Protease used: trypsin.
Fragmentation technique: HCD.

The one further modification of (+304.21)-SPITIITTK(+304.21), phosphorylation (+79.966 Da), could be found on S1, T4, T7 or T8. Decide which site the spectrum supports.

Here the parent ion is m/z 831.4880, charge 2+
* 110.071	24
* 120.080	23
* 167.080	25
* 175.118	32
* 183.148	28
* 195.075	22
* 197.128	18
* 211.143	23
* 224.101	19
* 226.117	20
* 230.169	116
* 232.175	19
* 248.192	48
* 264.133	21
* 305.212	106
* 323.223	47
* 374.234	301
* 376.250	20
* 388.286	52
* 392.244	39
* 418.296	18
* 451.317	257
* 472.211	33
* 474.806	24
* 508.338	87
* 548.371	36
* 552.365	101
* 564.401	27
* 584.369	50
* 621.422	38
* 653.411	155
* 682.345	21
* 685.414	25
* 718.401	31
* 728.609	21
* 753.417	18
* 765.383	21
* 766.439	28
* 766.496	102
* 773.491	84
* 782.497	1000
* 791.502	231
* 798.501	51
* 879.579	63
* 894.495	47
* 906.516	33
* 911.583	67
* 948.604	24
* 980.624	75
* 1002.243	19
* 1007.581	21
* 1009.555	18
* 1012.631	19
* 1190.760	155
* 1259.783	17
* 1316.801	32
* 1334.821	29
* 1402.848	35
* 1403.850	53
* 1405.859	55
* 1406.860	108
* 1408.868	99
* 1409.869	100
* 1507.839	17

ion(s): b1 at 472.211, y6 at 980.624 and y8 at 1190.760 | fits: S1 | does not fit: T4. A fit to y3 at 653.411, y4 at 766.496 and y8 at 1190.760 is obtained with S1 and not with T7. ion(s): y3 at 653.411, y4 at 766.496 and y8 at 1190.760 | fits: S1 | does not fit: T8. The site turns out to be S1: (+304.21)-S(+79.97)PITIITTK(+304.21).

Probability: 0.99
Fragment annotation: y1 at 451.32, y2 at 552.37, y3 at 653.41, y4 at 766.50, y5 at 879.58, y6 at 980.62, y8 at 1190.76, b1 at 472.21, b3 at 682.35, b6 at 1009.56, b3-H3PO4 at 584.37, b4-H3PO4 at 685.41, b4-H2O at 765.38, b5-H3PO4 at 798.50, b6-H3PO4 at 911.58, b7-H3PO4 at 1012.63, precursor-H3PO4 2+ at 782.50, internal PI-CO at 183.15, internal PI at 211.14, cleaved tag at 305.21